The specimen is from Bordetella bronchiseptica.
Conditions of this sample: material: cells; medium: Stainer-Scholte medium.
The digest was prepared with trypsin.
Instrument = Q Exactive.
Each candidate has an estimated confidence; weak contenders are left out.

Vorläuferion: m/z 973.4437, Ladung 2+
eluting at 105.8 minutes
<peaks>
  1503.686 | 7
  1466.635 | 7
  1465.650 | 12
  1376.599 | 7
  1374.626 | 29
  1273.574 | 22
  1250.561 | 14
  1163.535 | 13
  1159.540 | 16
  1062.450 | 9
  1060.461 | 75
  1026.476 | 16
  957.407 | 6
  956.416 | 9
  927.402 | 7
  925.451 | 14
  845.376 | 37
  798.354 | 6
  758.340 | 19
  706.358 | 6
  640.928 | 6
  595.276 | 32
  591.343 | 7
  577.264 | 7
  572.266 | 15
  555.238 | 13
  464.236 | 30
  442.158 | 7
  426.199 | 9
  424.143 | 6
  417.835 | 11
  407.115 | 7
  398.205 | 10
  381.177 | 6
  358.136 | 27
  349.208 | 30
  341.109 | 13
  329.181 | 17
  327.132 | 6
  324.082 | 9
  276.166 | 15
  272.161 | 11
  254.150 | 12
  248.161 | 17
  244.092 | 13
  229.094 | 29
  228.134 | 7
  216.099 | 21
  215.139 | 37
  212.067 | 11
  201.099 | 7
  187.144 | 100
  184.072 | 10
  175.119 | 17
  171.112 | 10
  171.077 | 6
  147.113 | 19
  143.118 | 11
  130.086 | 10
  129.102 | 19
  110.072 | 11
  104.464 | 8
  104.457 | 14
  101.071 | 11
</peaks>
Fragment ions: 147.113 is y1+ +K, 248.161 is y2+ +T, 349.208 is y3+ +T, 464.236 is y4+ +D, 595.276 is y5+ +M, 758.340 is y6+ +Y, 845.376 is y7+ +S, 1060.461 is y9+ +SQ, 1159.540 is y10+ +V, 1273.574 is y11+ +N, 1374.626 is y12+ +T, 215.139 is b2+ +TL, 329.181 is b3+ +N, 572.266 is b5+ +NE, 129.102 is y1-H2O+, 130.086 is y1-NH3+, 577.264 is y5-H2O+, 426.199 is b4-NH3+, 555.238 is b5-NH3+, 187.144 is a2+, 201.099 is int NN-CO, 216.099 is int TN, 228.134 is int LN, 229.094 is int NN, 244.092 is int NE, 358.136 is int NNE, 101.071 is immonium Q
Rank 1: TLNNETNVSQSYMDTTK, 99%
Calculated mass: 1944.8735 Da | Error: -0.3 ppm | Explained intensity: 65% | Backbone bonds with an ion: 13 of 16 | Precursor neutral mass: 1944.873 Da